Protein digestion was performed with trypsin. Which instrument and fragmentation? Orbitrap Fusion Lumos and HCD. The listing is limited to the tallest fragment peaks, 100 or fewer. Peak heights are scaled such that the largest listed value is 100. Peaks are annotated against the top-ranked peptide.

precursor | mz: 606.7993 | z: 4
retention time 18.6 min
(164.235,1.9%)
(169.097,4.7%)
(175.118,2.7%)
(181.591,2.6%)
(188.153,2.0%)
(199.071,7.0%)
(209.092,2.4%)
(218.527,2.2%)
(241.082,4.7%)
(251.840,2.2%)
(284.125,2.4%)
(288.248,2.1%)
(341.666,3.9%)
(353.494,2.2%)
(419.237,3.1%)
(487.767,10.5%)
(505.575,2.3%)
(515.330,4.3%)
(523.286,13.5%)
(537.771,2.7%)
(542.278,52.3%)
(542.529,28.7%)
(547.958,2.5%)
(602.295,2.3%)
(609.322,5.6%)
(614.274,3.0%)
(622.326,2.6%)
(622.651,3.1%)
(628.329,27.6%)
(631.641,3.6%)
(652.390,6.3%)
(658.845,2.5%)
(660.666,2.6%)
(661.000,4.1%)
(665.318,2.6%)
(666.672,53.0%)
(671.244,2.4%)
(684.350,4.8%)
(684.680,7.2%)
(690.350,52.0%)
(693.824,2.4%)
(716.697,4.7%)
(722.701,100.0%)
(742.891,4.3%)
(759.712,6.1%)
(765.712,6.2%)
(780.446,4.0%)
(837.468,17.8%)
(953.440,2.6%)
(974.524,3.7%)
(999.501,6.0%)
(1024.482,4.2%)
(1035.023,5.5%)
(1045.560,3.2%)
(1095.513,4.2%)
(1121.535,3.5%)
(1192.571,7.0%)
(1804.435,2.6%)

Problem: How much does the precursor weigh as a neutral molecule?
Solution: The neutral mass is 2423.168 Da, from (m/z − 1.00728) × 4.

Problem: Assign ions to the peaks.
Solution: 175.12: y1 +R, 515.33: y4 +QLV, 652.39: y5 +H, 780.45: y6 +Q, 837.47: y7 +G, 419.24: y7^2, 974.52: y8 +H, 487.77: y8^2, 1045.56: y9 +A, 523.29: y9^2, 658.85: y12^2 +AAE, 742.89: y14^2 +PA, 609.32: y17^3 +GQR, 628.33: y18^3 +G, 999.50: y19^2 +D, 666.67: y19^3, 1035.02: y20^2 +A, 690.35: y20^3, 722.70: y21^3 +P, 542.28: y21^4, 765.71: y22^3 +E, 241.08: b2-18, 602.30: precursor-18^4, 169.10: PA internal, 284.13: PAD internal, 542.53: y21^4 isotope

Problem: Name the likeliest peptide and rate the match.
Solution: [+42.0106]-SEPADGGQRPAAAEAHGQHQLVR, almost certain, 99%